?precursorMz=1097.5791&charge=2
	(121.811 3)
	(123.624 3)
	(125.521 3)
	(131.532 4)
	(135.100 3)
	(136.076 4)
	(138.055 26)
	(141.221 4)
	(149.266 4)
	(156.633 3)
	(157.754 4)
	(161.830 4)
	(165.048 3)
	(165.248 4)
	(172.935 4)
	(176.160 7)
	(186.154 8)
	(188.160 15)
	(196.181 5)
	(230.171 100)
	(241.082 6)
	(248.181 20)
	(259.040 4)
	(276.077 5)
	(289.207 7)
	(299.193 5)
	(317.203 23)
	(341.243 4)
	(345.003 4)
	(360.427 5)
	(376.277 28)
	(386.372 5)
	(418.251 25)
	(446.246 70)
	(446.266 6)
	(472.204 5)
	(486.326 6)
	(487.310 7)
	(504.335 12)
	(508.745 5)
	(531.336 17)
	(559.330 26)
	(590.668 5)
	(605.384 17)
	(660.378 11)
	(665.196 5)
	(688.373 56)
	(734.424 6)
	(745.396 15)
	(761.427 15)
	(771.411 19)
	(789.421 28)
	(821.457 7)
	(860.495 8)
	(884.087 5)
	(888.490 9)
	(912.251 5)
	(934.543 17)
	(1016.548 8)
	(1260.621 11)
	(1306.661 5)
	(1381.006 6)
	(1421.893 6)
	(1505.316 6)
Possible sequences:
1. [TMT6plex]-SELETVQEDLSETQK[TMT6plex], very strong
Precursor mass error: +0.8 ppm; Bonds covered: 13 of 14; Source protein: Golgin A3 (Golga3, D3ZLD5); Position in protein: 1326-1340; Species: Rattus norvegicus; Order not shown by the fragments: E8-D9
Identified fragments:
whole tag: 230.17
a1: 289.21
b1: 317.20
y1: 376.28
a2: 418.25
b2: 446.25
internal VQED: 472.20
y2-H2O: 486.33
y2-NH3: 487.31
y2: 504.34
a3: 531.34
b3: 559.33
y3: 605.38
a4: 660.38
b4: 688.37
y4: 734.42
a5: 761.43
b5-H2O: 771.41
b5: 789.42
y5: 821.46
a6: 860.50
b6: 888.49
y6: 934.54
b7: 1016.55
b9: 1260.62
y9: 1306.66

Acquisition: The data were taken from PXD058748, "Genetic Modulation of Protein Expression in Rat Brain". The sample was taken from Rattus norvegicus. Experimental condition: material: whole brain. Digestion was done with trypsin. MS instrument: Orbitrap Fusion | fragmentation: HCD.